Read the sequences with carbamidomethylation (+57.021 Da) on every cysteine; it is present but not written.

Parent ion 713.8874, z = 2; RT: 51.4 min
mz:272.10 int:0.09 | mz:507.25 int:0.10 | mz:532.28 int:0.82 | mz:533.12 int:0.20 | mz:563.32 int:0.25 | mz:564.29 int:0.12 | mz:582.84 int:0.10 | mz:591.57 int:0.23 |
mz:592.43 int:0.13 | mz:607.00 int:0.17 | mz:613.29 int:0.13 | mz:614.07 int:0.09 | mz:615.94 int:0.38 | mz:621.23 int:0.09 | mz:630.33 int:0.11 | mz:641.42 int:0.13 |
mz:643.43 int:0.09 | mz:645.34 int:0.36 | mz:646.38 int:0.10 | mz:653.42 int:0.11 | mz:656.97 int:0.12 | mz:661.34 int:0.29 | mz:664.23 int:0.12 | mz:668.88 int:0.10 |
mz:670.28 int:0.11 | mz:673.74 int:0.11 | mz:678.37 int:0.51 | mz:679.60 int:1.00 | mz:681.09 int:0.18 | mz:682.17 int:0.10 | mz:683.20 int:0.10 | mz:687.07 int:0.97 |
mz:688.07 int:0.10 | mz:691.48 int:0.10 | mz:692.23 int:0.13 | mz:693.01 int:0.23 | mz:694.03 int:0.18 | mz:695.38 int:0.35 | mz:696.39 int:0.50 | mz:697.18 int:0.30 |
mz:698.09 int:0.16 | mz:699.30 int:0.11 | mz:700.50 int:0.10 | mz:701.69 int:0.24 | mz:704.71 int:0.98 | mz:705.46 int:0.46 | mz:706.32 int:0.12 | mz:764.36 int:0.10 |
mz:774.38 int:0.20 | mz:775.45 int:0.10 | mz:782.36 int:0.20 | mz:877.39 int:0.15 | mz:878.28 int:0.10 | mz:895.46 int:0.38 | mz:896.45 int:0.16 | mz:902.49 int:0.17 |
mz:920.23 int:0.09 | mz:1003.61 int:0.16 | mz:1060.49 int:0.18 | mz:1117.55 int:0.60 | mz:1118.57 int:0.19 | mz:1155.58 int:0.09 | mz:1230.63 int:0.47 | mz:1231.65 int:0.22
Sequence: PVLGGTQELPYPR
Estimated probability: 99%
Mods: none
Calculated monoisotopic mass: 1425.7616 Da
Precursor mass error: -1.0 ppm
Matched intensity: 44%
Bonds covered: 9 of 12
Neutral mass: 1425.760 Da
Order not fixed by the main ion series: P1-V2, P10-Y11, P12-R13
Ions assigned:
272.10 → y2
507.25 → b6-H2O
532.28 → y4
533.12 → y4 iso1
615.94 → y11 2+
645.34 → y5
646.38 → y5 iso1
653.42 → b7
704.71 → parent-H2O 2+
764.36 → b8-H2O
774.38 → y6
775.45 → y6 iso1
782.36 → b8
877.39 → b9-H2O
878.28 → b9-H2O iso1
895.46 → b9
896.45 → b9 iso1
902.49 → y7
1003.61 → y8
1060.49 → y9
1117.55 → y10
1118.57 → y10 iso1
1155.58 → b11
1230.63 → y11
1231.65 → y11 iso1

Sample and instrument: Digestion protease: trypsin. Fragmentation: CID. Expect fragment mass errors of up to 0.5 m/z.